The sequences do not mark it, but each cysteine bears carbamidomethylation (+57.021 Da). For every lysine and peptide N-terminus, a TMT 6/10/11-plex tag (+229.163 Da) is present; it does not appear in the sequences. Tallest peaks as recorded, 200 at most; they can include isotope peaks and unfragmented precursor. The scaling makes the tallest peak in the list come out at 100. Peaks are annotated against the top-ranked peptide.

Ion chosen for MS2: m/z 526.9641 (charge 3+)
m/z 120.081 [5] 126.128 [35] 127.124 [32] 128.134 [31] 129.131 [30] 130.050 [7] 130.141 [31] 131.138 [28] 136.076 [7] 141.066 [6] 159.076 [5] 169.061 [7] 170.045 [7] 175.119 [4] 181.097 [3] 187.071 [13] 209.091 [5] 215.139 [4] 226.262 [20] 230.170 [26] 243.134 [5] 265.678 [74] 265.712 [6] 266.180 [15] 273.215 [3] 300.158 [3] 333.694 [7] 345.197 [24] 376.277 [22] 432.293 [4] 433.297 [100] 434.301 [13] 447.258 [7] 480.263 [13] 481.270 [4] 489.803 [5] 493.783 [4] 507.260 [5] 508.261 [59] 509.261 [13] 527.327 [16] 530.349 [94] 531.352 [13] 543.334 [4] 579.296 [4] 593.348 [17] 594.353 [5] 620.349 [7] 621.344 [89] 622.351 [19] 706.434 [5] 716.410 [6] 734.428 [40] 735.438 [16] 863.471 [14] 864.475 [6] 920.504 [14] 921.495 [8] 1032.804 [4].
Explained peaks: 376.28 y1 +K, 433.30 y2 +G, 530.35 y3 +P, 265.68 y3^2, 716.41 y5 +GE, 345.20 b1 +D, 508.26 b2 +Y, 621.34 b3 +I, 734.43 b4 +L, 863.47 b5 +E, 480.26 a2, 593.35 a3, 706.43 a4, 159.08 int(EG-CO), 169.06 int(EG-H2O), 187.07 int(EG), 215.14 int(LE-CO), 243.13 int(LE), 300.16 int(LEG), 136.08 immonium Y, 230.17 whole tag, 126.13 tag reporter, 127.12 tag reporter, 128.13 tag reporter, 129.13 tag reporter, 130.14 tag reporter, 131.14 tag reporter, 266.18 y3^2 iso1, 434.30 y2 iso1, 481.27 a2 iso1, 509.26 b2 iso1, 531.35 y3 iso1, 594.35 a3 iso1, 622.35 b3 iso1, 735.44 b4 iso1, 864.48 b5 iso1
Best candidate: DYILEGEPGK, probability 0.99
Elemental formula: C66[13C]8H117N13[15N]2O22
Precursor mass error: -0.1 ppm
Bond coverage: 8 of 9
Neutral mass: 1577.870 Da

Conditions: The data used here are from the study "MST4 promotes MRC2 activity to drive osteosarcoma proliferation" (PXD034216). The sample was prepared from Homo sapiens. Conditions of this sample: strain: SaOS-2; material: osteosarcoma cells; tmt mix: MST4 overexpression and empty vector control, three replicates each. Peptides were generated by digestion with trypsin. These are HCD spectra acquired on Orbitrap Fusion.